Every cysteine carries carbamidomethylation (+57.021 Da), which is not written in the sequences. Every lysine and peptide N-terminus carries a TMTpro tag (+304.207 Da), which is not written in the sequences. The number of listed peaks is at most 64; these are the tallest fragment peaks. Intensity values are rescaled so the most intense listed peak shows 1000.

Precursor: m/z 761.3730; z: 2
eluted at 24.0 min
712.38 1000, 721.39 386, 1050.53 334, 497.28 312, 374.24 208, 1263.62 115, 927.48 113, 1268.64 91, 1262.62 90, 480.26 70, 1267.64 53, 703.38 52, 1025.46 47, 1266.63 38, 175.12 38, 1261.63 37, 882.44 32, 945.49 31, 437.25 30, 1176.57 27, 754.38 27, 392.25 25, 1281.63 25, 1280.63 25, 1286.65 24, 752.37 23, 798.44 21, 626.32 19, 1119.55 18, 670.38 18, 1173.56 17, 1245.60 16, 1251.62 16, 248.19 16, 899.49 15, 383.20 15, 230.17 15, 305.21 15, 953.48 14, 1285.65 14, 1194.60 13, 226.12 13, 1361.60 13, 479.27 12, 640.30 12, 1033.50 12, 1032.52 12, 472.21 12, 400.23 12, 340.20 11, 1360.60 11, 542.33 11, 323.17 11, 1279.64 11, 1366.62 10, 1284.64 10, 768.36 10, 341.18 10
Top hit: S[Phospho]PAQQEPPQR [confident, 99%]
Mods: phosphorylation on S1 | Mass error: +0.4 ppm | Intensity explained: 60% | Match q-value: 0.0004 | Organism: Homo sapiens | Measured neutral mass: 1520.731 Da | Residues whose order the peaks leave open: P8-Q9
What each peak is: 175.12 y1; 226.12 int. PQ; 305.21 whole tag; 323.17 int. PPQ; 383.20 y3-NH3; 400.23 y3; 472.21 b1; 479.27 y4-H2O; 480.26 y4-NH3; 497.28 y4; 542.33 b3-H3PO4; 626.32 y5; 640.30 b3; 670.38 b4-H3PO4; 712.38 precursor-H3PO4++; 752.37 precursor-H2O++; 754.38 y6; 768.36 b4; 798.44 b5-H3PO4; 882.44 y7; 927.48 b6-H3PO4; 953.48 y8; 1025.46 b6; 1032.52 y9-H2O; 1033.50 y9-NH3; 1050.53 y9

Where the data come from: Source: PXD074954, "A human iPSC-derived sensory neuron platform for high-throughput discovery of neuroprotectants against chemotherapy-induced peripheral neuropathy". Species of origin: Homo sapiens. The study builds a human iPSC-derived sensory neuron model of paclitaxel-induced axon degeneration and screens kinase inhibitors for neuroprotection, identifying STE20 kinases (MAP4K4, MINK1, TNIK) as targets. This dataset holds the 24 high-pH reversed-phase fractions of one TMTpro 18plex phosphoproteome multiplex, in which the compared conditions are mixed within each run. Conditions of this sample: run type: fraction series; extract: Fe-NTA phosphopeptide enrichment; fraction: 17. Enzyme used for proteolysis: trypsin. MS2 spectra: HCD, acquired on Orbitrap Ascend.